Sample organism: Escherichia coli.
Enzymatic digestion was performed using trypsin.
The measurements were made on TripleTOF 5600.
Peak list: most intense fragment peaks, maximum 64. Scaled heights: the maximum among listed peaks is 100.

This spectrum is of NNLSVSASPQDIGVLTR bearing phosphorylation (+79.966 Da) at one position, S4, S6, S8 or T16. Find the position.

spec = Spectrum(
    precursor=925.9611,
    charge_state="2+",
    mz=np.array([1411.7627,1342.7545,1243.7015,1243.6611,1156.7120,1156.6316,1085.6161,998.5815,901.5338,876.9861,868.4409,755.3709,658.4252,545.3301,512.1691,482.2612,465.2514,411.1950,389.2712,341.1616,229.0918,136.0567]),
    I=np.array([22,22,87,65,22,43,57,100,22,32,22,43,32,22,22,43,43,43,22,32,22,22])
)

With the modification on S4 there is a fit to y12 at 1243.6611 and y13 at 1342.7545; with it on S6 there is not. Ion evidence (y10 at 1085.6161, y11 at 1156.6316 and y12 at 1243.6611) fits S4, not S8. Agreement with y9 at 998.5815, y10 at 1085.6161 and y12 at 1243.6611 is found for S4 but not for T16. Assigned site S4: NNLS(+79.97)VSASPQDIGVLTR.

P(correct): 0.99
Labelled peaks:
998.58	y9
1243.66	y12
1085.62	y10
411.20	b4-H3PO4
755.37	y14(2+)
1156.63	y11
658.43	y6
545.33	y5
229.09	b2
1342.75	y13
1411.76	y14-H3PO4